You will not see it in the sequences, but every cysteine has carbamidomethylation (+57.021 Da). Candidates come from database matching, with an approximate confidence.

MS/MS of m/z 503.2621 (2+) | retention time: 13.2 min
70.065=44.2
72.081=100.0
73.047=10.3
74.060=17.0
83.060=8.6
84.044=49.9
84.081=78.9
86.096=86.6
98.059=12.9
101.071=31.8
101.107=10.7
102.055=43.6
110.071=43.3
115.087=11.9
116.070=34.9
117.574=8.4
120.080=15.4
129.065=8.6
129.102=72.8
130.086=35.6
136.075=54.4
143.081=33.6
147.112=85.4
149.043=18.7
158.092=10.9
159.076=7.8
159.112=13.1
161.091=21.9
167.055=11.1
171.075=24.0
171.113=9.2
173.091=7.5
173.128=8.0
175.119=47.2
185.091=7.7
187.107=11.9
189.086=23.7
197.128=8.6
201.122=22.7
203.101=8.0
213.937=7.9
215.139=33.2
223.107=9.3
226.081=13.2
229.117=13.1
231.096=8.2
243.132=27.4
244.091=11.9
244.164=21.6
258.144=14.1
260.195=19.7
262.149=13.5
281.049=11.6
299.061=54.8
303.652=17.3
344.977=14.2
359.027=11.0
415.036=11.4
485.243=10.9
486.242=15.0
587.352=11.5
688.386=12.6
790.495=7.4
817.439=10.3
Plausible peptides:
1. STETAQQLK (99%)
Formula: C41H72N12O17; Precursor error: -4.2 ppm; Explained intensity: 41%; Cleavages seen: 5 of 8; Organism: Homo sapiens; Residues whose order the peaks leave open: S1-T2, A5-Q7
Fragment assignments:
70.065=44.2 ?
72.081=100.0 ?
73.047=10.3 ?
74.060=17.0 immonium T
83.060=8.6 ?
84.044=49.9 immonium E-H2O
84.081=78.9 immonium K-NH3
86.096=86.6 immonium L/I
98.059=12.9 ?
101.071=31.8 immonium Q
101.107=10.7 immonium K
102.055=43.6 immonium E
110.071=43.3 ?
115.087=11.9 ?
116.070=34.9 ?
117.574=8.4 ?
120.080=15.4 ?
129.065=8.6 ?
129.102=72.8 y1-H2O
130.086=35.6 y1-NH3
136.075=54.4 ?
143.081=33.6 ?
147.112=85.4 y1
149.043=18.7 ?
158.092=10.9 ?
159.076=7.8 ?
159.112=13.1 ?
161.091=21.9 a2
167.055=11.1 ?
171.075=24.0 b2-H2O
171.113=9.2 ?
173.091=7.5 ?
173.128=8.0 ?
175.119=47.2 ?
185.091=7.7 ?
187.107=11.9 ?
189.086=23.7 b2
197.128=8.6 ?
201.122=22.7 ?
203.101=8.0 ?
213.937=7.9 ?
215.139=33.2 ?
223.107=9.3 ?
226.081=13.2 ?
229.117=13.1 ?
231.096=8.2 ?
243.132=27.4 ?
244.091=11.9 ?
244.164=21.6 ?
258.144=14.1 ?
260.195=19.7 y2
262.149=13.5 ?
281.049=11.6 ?
299.061=54.8 ?
303.652=17.3 ?
344.977=14.2 ?
359.027=11.0 ?
415.036=11.4 ?
485.243=10.9 ?
486.242=15.0 ?
587.352=11.5 y5
688.386=12.6 y6
790.495=7.4 ?
817.439=10.3 y7

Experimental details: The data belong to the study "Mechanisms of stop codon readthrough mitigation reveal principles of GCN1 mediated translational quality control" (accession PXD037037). Species listed for the study: Caenorhabditis elegans and Homo sapiens. The proteins were cleaved with trypsin. Instrument: Q Exactive HF, HCD.